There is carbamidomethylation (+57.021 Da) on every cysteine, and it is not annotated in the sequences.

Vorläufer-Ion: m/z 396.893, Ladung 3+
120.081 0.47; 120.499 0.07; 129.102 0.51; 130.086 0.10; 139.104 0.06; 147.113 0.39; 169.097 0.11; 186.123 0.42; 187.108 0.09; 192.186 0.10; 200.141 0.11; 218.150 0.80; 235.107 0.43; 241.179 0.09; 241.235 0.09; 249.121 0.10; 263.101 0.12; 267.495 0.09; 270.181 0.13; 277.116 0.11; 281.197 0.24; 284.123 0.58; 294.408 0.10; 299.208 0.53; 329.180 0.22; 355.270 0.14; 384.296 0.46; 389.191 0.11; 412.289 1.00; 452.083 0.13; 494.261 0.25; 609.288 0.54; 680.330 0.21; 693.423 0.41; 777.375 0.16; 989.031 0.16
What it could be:
  GKIIPADFEAK: 99%
PTMs: none
Molecular formula: C55H89N13O16
Share of listed intensity explained: 84%
Source protein: Glutamate decarboxylase 1 (GAD1, Q99259)
Peak labels:
120.081 0.47 "immonium F"; 120.499 0.07 "none"; 129.102 0.51 "y1-H2O"; 130.086 0.10 "y1-NH3"; 139.104 0.06 "none"; 147.113 0.39 "y1"; 169.097 0.11 "b2-NH3"; 186.123 0.42 "b2"; 187.108 0.09 "none"; 192.186 0.10 "none"; 200.141 0.11 "y2-H2O"; 218.150 0.80 "y2"; 235.107 0.43 "int(DF-CO)"; 241.179 0.09 "none"; 241.235 0.09 "none"; 249.121 0.10 "int(FE-CO)"; 263.101 0.12 "int(DF)"; 267.495 0.09 "none"; 270.181 0.13 "none"; 277.116 0.11 "int(FE)"; 281.197 0.24 "b3-H2O"; 284.123 0.58 "int(PAD)"; 294.408 0.10 "none"; 299.208 0.53 "b3"; 329.180 0.22 "y3-H2O"; 355.270 0.14 "int(KII)"; 384.296 0.46 "a4"; 389.191 0.11 "y7++"; 412.289 1.00 "b4"; 452.083 0.13 "none"; 494.261 0.25 "y4"; 609.288 0.54 "y5"; 680.330 0.21 "y6"; 693.423 0.41 "none"; 777.375 0.16 "y7"; 989.031 0.16 "none"

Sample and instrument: The sample analysed here came from Homo sapiens. Enzymatic digestion was performed using trypsin. Spectra were acquired by HCD fragmentation.